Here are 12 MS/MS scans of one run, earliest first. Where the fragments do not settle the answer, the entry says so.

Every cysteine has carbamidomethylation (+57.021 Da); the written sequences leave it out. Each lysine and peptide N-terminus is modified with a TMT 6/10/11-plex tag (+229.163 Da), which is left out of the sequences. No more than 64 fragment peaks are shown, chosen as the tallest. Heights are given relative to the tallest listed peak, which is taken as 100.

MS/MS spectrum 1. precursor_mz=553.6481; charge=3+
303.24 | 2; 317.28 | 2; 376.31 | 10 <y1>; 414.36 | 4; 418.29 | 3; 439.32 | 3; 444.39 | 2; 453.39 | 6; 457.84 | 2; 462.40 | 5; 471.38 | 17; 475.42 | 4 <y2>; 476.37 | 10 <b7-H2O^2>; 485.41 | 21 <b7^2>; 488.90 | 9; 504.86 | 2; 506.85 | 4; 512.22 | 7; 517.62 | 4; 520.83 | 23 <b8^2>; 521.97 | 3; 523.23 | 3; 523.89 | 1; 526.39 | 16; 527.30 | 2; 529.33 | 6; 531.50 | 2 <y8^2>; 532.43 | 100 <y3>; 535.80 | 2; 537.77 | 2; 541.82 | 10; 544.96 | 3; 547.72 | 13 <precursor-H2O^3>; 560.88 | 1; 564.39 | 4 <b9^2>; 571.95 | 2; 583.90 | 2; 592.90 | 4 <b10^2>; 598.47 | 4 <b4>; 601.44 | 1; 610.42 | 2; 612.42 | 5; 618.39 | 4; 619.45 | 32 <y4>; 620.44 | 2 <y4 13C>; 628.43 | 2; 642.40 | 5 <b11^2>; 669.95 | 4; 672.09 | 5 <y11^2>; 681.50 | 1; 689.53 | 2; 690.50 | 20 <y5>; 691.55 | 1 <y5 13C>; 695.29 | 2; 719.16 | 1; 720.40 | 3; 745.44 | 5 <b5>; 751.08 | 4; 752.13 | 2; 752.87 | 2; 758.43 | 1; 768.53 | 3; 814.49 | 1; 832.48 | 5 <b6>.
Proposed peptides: {"SPLAM[Oxidation]SHASGVK": "99%"}

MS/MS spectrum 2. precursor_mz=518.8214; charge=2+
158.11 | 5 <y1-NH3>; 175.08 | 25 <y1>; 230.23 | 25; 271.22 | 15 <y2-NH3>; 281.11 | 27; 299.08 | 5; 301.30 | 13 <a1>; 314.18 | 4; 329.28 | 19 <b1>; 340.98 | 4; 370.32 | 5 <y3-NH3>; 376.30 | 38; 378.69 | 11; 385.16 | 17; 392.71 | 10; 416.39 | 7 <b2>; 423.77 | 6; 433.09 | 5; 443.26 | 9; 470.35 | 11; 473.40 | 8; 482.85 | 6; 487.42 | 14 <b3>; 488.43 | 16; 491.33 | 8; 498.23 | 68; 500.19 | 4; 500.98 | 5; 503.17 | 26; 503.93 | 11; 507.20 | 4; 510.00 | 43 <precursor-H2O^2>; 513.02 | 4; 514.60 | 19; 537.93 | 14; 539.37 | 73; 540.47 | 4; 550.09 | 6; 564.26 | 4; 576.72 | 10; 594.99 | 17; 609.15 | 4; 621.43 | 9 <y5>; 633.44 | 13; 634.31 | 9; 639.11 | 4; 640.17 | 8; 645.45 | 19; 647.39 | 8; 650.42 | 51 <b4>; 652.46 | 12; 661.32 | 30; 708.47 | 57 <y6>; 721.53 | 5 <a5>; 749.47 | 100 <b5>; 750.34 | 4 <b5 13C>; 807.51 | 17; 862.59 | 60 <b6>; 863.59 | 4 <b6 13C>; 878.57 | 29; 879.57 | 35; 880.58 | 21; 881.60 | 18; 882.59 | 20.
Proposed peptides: {"VSAYVLR": "90%", "VSSFVLR": "5%"}

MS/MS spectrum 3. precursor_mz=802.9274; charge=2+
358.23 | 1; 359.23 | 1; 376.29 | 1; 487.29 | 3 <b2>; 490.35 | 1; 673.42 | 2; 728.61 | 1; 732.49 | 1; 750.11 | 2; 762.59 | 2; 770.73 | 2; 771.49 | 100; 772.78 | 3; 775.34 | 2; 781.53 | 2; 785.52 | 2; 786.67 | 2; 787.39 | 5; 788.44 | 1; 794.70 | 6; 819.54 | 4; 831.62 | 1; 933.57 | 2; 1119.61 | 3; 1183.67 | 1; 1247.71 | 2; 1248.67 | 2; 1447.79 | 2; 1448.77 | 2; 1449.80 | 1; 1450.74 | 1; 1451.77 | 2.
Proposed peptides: {"EQLVEM[Oxidation]TGLSPR": "40%", "GAGQEQGM[Oxidation]PAGK": "15%"}

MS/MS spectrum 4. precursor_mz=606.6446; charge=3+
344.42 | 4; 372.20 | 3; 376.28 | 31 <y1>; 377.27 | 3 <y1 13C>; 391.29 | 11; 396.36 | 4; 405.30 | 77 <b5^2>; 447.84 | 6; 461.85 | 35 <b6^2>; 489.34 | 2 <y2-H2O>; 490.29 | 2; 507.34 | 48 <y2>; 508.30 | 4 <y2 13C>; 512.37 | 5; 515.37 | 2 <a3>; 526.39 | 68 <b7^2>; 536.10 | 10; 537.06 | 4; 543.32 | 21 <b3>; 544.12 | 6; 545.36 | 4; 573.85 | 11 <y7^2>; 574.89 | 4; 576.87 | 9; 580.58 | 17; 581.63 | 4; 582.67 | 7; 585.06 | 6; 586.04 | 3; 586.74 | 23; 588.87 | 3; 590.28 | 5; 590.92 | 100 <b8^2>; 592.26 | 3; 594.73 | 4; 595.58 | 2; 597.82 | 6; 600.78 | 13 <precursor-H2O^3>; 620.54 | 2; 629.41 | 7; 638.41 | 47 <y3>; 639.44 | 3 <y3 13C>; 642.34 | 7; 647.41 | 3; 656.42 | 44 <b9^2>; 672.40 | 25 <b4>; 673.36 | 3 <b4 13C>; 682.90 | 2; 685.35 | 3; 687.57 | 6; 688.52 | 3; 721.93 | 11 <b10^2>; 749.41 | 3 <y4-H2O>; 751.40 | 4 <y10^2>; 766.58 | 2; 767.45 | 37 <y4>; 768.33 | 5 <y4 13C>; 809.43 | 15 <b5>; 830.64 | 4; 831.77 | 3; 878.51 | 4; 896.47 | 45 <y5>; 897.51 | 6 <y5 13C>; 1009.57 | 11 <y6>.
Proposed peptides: {"SPEEHLEEMMK": "99%"}

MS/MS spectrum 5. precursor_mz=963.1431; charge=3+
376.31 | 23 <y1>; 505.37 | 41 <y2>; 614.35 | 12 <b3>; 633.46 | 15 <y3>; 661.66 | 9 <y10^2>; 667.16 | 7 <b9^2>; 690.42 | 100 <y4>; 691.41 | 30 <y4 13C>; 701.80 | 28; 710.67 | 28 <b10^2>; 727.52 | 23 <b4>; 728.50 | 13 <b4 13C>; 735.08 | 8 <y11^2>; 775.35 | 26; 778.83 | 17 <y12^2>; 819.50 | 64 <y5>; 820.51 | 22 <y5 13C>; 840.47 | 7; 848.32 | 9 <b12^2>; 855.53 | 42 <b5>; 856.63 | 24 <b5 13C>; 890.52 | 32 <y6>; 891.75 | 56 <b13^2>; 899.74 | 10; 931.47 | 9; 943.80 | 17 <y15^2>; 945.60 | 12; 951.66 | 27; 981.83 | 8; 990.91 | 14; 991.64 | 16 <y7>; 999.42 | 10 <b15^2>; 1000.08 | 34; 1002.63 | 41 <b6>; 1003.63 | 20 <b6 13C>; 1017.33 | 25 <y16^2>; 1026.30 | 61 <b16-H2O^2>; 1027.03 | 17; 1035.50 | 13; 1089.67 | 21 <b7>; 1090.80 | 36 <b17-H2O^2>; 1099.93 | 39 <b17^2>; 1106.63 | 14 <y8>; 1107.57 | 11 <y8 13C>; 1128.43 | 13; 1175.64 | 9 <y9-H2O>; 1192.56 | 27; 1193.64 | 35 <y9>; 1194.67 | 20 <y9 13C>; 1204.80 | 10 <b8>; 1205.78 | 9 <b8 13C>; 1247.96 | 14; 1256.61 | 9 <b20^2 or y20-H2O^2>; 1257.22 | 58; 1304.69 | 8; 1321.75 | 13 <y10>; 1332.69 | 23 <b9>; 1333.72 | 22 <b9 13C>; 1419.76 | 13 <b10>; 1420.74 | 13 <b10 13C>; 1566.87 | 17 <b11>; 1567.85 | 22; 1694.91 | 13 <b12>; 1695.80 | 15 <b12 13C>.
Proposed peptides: {"QQQLQFSDQSFQSDTAEGQEK": "99%"}

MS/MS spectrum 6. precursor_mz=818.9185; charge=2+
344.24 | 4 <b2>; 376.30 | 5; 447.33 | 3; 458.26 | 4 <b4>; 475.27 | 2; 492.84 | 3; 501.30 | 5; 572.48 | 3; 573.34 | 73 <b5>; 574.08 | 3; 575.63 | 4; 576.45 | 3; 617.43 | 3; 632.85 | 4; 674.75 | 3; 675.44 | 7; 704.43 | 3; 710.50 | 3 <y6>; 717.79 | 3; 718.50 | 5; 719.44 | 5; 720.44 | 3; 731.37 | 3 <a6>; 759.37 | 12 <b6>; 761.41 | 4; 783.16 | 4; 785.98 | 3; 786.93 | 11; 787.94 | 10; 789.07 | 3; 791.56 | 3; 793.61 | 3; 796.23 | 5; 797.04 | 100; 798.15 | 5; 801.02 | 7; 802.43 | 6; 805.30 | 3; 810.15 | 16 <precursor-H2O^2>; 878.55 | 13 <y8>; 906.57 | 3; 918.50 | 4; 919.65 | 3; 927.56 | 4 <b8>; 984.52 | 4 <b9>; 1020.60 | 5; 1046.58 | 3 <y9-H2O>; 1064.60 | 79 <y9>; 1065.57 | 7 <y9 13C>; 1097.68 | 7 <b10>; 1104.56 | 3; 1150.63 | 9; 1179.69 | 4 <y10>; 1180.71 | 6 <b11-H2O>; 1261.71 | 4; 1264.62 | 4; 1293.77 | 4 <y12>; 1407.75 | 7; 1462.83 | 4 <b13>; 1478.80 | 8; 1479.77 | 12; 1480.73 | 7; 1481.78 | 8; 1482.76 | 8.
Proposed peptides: {"GGGGDWPAGLTTYR": "99%"}

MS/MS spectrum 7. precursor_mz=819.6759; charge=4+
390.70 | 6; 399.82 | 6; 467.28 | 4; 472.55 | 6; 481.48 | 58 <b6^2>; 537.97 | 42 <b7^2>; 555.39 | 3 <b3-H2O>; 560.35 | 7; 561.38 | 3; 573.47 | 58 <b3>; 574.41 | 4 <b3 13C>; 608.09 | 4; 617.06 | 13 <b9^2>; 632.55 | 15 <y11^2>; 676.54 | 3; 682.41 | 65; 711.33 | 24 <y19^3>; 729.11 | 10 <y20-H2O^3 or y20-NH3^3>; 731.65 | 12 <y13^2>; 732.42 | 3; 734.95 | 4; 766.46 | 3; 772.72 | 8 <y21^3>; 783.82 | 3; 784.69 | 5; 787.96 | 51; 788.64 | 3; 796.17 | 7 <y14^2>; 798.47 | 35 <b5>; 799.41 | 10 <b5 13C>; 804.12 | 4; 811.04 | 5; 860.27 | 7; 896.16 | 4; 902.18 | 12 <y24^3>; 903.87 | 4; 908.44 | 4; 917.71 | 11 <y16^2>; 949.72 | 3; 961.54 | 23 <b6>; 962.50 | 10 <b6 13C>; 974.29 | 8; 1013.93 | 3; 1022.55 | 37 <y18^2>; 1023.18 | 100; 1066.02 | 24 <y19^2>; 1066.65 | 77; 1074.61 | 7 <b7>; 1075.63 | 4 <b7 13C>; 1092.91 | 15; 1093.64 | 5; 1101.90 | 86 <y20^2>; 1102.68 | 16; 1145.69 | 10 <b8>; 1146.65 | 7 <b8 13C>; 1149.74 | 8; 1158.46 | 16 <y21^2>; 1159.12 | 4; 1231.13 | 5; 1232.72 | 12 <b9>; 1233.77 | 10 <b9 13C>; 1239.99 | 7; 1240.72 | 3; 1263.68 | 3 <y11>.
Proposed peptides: {"QNTPQYLASPLDQEVVPCTPSHVGRPR": "99%"}

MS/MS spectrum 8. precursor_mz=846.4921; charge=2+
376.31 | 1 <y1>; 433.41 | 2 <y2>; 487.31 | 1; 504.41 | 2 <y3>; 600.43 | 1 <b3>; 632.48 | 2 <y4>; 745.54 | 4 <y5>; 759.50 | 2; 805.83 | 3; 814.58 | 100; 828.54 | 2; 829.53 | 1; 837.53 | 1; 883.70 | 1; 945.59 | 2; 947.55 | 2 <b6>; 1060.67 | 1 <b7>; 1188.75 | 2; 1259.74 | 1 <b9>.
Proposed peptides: {"EQLM[Oxidation]TVLQAGK": "90%"}

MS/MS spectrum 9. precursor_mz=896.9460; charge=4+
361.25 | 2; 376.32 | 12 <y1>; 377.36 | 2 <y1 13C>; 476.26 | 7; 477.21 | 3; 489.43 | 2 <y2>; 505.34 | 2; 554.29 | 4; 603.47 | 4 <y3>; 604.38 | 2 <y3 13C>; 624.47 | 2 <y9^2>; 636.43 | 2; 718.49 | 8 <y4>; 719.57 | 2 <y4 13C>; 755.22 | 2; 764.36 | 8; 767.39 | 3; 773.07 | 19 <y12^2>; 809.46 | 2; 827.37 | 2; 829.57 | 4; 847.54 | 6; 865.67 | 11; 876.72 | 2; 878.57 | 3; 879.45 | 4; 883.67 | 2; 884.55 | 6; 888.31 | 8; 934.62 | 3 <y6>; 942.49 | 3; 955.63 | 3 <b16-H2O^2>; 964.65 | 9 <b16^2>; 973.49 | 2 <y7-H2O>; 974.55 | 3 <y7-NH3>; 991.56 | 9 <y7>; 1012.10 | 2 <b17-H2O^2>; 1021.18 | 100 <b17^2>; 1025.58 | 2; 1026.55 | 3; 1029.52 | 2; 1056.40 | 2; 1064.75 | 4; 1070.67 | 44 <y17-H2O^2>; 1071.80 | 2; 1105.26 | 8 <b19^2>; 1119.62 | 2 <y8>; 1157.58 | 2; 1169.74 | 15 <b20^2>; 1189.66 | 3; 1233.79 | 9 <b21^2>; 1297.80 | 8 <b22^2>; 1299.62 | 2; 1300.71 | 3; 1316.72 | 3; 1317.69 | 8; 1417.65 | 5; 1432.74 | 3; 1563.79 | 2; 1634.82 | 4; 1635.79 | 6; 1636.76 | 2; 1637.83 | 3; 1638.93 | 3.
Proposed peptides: {"ADDM[Oxidation]PPVQGTVAEHSFLPAEQQGSEDNLK": "90%"}

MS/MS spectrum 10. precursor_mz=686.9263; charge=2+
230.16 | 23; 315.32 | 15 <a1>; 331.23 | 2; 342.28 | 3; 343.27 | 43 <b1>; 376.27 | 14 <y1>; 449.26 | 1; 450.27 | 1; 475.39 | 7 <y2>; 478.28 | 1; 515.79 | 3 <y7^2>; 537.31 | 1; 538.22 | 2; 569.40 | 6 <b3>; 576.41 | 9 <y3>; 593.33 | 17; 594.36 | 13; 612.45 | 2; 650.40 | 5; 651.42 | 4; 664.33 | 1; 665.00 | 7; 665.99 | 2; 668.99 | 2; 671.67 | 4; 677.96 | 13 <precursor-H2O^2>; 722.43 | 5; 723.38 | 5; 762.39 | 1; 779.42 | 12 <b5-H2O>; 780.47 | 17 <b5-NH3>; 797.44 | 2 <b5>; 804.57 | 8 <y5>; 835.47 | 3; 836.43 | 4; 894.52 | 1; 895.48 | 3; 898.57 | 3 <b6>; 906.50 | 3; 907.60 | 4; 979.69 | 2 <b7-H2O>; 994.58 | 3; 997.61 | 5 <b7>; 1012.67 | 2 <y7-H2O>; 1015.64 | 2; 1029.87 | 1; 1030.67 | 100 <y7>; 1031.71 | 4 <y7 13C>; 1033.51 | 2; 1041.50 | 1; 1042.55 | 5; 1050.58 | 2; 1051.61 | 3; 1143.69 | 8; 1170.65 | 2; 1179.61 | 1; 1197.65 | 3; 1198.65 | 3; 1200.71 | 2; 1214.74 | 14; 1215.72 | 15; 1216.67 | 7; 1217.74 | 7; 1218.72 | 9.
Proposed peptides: {"LPEDLTVK": "95%"}

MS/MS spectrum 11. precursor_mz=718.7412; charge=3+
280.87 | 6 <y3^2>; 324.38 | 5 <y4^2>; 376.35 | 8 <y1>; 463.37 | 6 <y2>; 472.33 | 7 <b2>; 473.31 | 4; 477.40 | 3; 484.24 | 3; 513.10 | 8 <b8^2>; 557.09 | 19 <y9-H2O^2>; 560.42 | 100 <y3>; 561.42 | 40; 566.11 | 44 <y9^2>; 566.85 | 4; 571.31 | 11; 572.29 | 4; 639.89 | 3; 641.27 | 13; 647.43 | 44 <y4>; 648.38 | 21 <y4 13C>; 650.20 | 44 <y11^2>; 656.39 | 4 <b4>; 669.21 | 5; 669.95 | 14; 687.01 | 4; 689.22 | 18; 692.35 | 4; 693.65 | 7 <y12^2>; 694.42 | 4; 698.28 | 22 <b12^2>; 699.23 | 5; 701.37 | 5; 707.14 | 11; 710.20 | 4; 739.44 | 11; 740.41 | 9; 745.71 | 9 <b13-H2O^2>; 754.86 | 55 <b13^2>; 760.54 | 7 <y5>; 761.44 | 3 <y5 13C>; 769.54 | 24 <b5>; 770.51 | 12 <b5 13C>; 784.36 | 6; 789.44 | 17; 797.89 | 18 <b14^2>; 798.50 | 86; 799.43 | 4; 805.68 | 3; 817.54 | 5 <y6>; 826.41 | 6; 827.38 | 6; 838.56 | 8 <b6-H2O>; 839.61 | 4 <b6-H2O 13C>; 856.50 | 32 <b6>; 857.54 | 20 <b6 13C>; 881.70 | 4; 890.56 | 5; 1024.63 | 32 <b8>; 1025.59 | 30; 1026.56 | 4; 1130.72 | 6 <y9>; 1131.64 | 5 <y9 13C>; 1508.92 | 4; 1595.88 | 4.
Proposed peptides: {"ELPSLSPAPDTGLSPSK": "99%"}

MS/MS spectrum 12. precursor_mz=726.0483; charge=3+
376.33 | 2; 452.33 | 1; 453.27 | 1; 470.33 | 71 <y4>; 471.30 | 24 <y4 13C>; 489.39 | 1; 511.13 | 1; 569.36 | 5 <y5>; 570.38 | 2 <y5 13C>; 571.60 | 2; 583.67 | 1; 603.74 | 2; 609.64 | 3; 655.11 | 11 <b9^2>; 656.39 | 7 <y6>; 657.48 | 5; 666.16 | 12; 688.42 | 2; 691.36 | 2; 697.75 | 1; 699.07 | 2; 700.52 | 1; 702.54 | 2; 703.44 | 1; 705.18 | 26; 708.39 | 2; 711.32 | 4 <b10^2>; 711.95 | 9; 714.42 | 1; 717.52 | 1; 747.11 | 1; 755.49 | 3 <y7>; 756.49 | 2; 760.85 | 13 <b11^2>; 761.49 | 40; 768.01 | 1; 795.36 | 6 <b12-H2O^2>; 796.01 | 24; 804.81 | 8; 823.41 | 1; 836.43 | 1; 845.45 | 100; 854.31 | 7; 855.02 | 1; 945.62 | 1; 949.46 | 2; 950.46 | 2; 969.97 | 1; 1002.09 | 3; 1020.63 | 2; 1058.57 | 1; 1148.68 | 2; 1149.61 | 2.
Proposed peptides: {"AQYDEIAQCLVSVPPTR": "99%"}

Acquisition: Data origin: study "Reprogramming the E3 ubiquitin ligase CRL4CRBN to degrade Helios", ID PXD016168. The sample was prepared from Homo sapiens. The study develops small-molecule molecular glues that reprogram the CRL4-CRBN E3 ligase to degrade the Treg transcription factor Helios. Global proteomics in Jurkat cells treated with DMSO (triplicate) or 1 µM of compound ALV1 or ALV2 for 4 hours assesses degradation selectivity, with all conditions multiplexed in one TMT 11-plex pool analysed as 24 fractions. Sample details: run type: fraction series; strain: Jurkat; material: cells; health: T-cell acute lymphoblastic leukemia cell line; time: 4 hours; tmt channels: vehicle (DMSO) x3, ALV1 1 µM, ALV2 1 µM; fraction: 24. Peptides were generated by digestion with trypsin. Fragmentation: CID; instrument: Orbitrap Fusion Lumos. Low-resolution MS/MS; allow 0.5 m/z on fragment masses.